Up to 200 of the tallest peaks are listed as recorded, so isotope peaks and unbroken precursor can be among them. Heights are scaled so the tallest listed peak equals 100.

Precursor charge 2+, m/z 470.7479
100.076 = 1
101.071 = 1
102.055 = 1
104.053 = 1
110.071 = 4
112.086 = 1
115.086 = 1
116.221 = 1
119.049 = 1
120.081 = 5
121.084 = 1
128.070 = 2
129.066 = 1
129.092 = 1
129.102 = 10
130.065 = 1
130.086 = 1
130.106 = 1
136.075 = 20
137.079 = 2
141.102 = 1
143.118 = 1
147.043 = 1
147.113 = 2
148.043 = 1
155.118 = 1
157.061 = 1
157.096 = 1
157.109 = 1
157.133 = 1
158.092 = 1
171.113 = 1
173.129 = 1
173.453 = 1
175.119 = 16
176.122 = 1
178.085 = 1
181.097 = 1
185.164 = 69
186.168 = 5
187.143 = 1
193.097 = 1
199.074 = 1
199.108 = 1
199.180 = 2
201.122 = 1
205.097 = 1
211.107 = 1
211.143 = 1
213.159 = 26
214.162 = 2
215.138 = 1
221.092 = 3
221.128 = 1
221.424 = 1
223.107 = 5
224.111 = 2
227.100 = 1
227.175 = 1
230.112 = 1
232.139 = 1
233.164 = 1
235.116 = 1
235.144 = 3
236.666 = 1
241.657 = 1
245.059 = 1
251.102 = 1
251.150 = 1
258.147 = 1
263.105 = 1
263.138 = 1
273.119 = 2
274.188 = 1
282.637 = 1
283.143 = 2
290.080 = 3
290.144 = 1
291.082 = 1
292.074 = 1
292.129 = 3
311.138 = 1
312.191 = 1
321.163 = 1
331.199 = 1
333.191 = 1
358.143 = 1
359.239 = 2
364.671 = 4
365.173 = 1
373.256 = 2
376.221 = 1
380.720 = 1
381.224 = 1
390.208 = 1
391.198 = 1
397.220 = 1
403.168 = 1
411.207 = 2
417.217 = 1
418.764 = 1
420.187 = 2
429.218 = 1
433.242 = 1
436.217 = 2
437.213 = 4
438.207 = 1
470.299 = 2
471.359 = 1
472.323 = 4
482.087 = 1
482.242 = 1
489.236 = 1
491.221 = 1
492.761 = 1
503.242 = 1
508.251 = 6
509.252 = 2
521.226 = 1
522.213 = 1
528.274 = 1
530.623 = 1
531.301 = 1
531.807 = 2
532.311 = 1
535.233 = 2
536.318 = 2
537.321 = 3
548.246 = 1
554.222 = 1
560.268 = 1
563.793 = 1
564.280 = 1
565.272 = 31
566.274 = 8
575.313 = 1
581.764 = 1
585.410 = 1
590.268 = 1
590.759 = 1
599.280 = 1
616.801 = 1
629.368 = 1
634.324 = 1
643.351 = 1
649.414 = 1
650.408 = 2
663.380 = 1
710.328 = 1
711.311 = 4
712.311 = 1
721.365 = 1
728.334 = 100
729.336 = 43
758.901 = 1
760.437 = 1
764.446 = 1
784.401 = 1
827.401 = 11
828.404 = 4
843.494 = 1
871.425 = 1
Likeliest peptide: IVYGAFDR
Conf.: almost certain, 99%
Close rivals: none
Modified residues: none
Share of listed intensity explained: 76%
Annotation: internal-GA-28 at 101.071, immonium R-17 at 112.086, immonium F at 120.081, immonium F iso1 at 121.084, internal-GA at 129.066, immonium Y at 136.075, immonium Y iso1 at 137.079, y1-18 at 157.109, y1-17 at 158.092, y1 at 175.119, y1 iso1 at 176.122, a2 at 185.164, a2 iso1 at 186.168, internal-YG-28 at 193.097, b2 at 213.159, b2 iso1 at 214.162, internal-YG at 221.092, internal-VY-28 at 235.144, internal-FD at 263.105, internal-VY at 263.138, y2-17 at 273.119, y5^2 at 283.143, y2 at 290.144, internal-YGA at 292.129, y6^2 at 364.671, y6^2 iso1 at 365.173, b3 at 376.221, internal-VYGA at 391.198, y3-17 at 420.187, b4 at 433.242, y3 at 437.213, y4-17 at 491.221, y4 at 508.251, y4 iso1 at 509.252, y5-17 at 548.246, y5 at 565.272, y5 iso1 at 566.274, y6-18 at 710.328, y6-17 at 711.311, y6-17 iso1 at 712.311, y6 at 728.334, y6 iso1 at 729.336, y7 at 827.401, y7 iso1 at 828.404

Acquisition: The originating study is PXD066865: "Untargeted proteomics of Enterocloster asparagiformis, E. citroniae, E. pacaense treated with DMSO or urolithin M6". Digest: trypsin. Tandem mass spectra were obtained on Orbitrap Fusion.